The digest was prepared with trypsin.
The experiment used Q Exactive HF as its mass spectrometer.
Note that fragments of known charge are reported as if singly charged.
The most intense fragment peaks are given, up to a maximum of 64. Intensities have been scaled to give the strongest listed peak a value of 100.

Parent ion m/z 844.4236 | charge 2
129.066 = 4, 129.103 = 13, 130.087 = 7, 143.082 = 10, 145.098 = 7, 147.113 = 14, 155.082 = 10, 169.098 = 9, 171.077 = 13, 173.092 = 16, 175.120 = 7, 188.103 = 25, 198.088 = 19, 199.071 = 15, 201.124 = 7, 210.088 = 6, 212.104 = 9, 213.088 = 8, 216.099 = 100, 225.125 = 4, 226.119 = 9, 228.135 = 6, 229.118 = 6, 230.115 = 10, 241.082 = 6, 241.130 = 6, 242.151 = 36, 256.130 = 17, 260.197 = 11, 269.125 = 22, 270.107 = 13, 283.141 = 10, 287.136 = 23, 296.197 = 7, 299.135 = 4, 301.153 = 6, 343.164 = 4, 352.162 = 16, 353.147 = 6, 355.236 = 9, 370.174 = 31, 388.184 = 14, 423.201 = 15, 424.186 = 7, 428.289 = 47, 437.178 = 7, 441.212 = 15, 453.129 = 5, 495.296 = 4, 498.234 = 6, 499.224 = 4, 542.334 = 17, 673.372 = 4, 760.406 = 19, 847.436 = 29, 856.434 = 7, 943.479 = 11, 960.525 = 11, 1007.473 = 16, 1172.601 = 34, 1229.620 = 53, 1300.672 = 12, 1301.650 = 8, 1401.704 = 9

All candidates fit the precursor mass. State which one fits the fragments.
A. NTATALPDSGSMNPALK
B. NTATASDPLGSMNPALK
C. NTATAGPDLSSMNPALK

NTATAGPDLSSMNPALK, candidate C. Number of matched b and y ions: 12 for A, 12 for B and 15 for C.

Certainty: 0.99
Identified fragments: [(147.113, "y1 +K"), (260.197, "y2 +L"), (428.289, "y4 +PA"), (542.334, "y5 +N"), (673.372, "y6 +M"), (760.406, "y7 +S"), (847.436, "y8 +S"), (960.525, "y9 +L"), (1172.601, "y11 +PD"), (1229.620, "y12 +G"), (1300.672, "y13 +A"), (1401.704, "y14 +T"), (216.099, "b2 +NT"), (287.136, "b3 +A"), (388.184, "b4 +T"), (129.103, "y1-H2O"), (130.087, "y1-NH3"), (198.088, "b2-H2O"), (199.071, "b2-NH3"), (269.125, "b3-H2O"), (270.107, "b3-NH3"), (370.174, "b4-H2O"), (441.212, "b5-H2O"), (498.234, "b6-H2O"), (188.103, "a2"), (129.066, "int(AG)"), (145.098, "int(TA-CO)"), (155.082, "int(GP)"), (169.098, "int(PA)"), (173.092, "int(TA)"), (201.124, "int(LS)"), (212.104, "int(NP)"), (213.088, "int(PD)"), (226.119, "int(AGP)"), (229.118, "int(DL)"), (230.115, "int(TAG)"), (283.141, "int(NPA)"), (301.153, "int(ATAG)")]